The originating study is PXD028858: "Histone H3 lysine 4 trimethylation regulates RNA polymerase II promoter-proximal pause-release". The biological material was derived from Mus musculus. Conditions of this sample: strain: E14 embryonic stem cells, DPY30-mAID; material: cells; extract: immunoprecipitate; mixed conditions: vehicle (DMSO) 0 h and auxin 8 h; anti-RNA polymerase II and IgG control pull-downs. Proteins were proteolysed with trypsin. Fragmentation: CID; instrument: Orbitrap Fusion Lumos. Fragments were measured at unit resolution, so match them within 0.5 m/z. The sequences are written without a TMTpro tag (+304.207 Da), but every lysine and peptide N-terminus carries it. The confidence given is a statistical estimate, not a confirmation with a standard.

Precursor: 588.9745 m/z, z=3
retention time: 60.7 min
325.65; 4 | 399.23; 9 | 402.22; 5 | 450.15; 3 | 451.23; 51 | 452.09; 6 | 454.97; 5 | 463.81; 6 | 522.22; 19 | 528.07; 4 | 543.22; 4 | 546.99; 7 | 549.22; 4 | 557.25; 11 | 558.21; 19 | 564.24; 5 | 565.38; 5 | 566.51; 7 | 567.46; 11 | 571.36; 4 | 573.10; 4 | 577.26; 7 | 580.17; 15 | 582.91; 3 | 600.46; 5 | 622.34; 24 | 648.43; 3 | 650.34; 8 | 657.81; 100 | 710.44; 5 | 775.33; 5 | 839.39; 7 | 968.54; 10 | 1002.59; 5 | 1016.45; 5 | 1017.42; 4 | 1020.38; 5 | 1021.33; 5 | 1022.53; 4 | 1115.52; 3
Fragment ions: 451.23 -> y1 +K, 522.22 -> y2 +A, 650.34 -> y3 +Q, 325.65 -> y3++, 399.23 -> y4++ +M(ox), 463.81 -> y5++ +E, 710.44 -> b3 +QNY, 839.39 -> b4 +E, 968.54 -> b5 +E, 1115.52 -> b6 +M(ox), 558.21 -> b6++, 622.34 -> b7++ +Q, 657.81 -> b8++ +A, 549.22 -> b6-H2O++, 452.09 -> y1 iso1
Call: QNYEEM(ox)QAK
P(correct): 0.99
Modifications: oxidation on M6; Formula: C63[13C]14H123N15[15N]4O25S; Monoisotopic mass: 1763.9009 Da; Error: +0.4 ppm; Share of listed intensity explained: 66%; Bonds covered: 6 of 8; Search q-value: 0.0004; Protein: DNA-directed RNA polymerase II subunit GRINL1A (Polr2m, Q6P6I6); Location: 316-324; Taxon: Mus musculus; Measured neutral mass: 1763.902 Da; Order not fixed by the main ion series: Q1-Y3